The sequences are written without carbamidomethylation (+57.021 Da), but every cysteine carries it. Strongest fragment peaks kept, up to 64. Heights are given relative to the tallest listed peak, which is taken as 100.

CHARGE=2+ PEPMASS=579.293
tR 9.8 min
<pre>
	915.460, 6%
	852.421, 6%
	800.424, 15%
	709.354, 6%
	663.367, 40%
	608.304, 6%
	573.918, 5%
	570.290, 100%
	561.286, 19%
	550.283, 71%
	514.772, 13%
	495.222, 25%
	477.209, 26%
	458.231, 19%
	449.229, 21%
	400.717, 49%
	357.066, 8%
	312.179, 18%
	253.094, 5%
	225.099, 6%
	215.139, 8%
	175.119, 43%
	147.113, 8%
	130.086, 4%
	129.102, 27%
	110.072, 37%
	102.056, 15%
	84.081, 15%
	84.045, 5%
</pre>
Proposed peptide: ELDHITHHR - confident, 99%
PTMs: none | Monoisotopic mass: 1156.5738 Da | Bonds covered: 8 of 8 | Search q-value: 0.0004 | Observed mass: 1156.571 Da
Matched peaks:
<pre>
	915.460, 6% [y7]
	852.421, 6% [?]
	800.424, 15% [y6]
	709.354, 6% [b6]
	663.367, 40% [y5]
	608.304, 6% [b5]
	573.918, 5% [?]
	570.290, 100% [precursor-H2O(2+)]
	561.286, 19% [?]
	550.283, 71% [y4]
	514.772, 13% [y8(2+)]
	495.222, 25% [b4]
	477.209, 26% [b4-H2O]
	458.231, 19% [y7(2+)]
	449.229, 21% [?]
	400.717, 49% [y6(2+)]
	357.066, 8% [?]
	312.179, 18% [y2]
	253.094, 5% [internal DH]
	225.099, 6% [internal DH-CO]
	215.139, 8% [a2]
	175.119, 43% [y1]
	147.113, 8% [?]
	130.086, 4% [?]
	129.102, 27% [?]
	110.072, 37% [imm(H)]
	102.056, 15% [a1]
	84.081, 15% [?]
	84.045, 5% [imm(E-H2O)]
</pre>

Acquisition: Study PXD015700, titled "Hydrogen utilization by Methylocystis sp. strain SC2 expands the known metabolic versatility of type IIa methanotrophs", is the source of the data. The sample comes from Methylocystis hydrogenophila. Sample conditions: strain: SC2; material: cells. Digestion was done with trypsin. The experiment used Q Exactive as its mass spectrometer.